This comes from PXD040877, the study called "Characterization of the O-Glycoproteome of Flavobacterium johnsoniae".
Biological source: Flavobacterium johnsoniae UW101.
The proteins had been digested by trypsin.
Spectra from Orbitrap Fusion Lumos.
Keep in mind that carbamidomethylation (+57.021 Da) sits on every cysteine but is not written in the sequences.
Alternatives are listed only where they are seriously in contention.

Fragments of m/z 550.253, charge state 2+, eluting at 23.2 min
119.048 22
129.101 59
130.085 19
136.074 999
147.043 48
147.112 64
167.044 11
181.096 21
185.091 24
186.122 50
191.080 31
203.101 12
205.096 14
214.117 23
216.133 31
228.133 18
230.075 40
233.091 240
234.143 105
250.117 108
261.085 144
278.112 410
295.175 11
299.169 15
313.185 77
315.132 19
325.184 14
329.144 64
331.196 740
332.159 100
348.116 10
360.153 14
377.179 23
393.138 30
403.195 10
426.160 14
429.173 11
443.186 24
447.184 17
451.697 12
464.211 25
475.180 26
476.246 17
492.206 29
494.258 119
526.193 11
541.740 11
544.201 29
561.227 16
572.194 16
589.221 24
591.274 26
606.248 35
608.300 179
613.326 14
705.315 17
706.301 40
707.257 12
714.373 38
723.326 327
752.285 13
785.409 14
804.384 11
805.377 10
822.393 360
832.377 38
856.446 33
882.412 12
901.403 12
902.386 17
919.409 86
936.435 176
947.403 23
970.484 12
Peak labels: 147.112 is y1; 234.143 is y2; 331.196 is y3; 494.258 is y4; 608.300 is y5; 723.326 is y6; 822.393 is y7; 936.435 is y8; 278.112 is b2; 377.179 is b3; 492.206 is b4; 606.248 is b5; 129.101 is y1-H2O; 130.085 is y1-NH3; 216.133 is y2-H2O; 313.185 is y3-H2O; 476.246 is y4-H2O; 591.274 is y5-NH3; 705.315 is y6-H2O; 706.301 is y6-NH3; 804.384 is y7-H2O; 919.409 is y8-NH3; 261.085 is b2-NH3; 360.153 is b3-NH3; 475.180 is b4-NH3; 589.221 is b5-NH3; 752.285 is b6-NH3; 250.117 is a2; 464.211 is a4; 541.740 is prec-NH3++; 185.091 is internal-PS; 186.122 is internal-NV-CO; 214.117 is internal-NV; 230.075 is internal-DN; 329.144 is internal-NVD; 393.138 is internal-DNY; 443.186 is internal-NVDN; 136.074 is Imm-Y
Proposed sequence: YNVDNYPSK
Confidence: near certain
Next best: none
Formula: C49H70N12O17 | Calculated monoisotopic mass: 1098.4982 Da | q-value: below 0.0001 | Taxon: Flavobacterium johnsoniae | Order taken from the database: none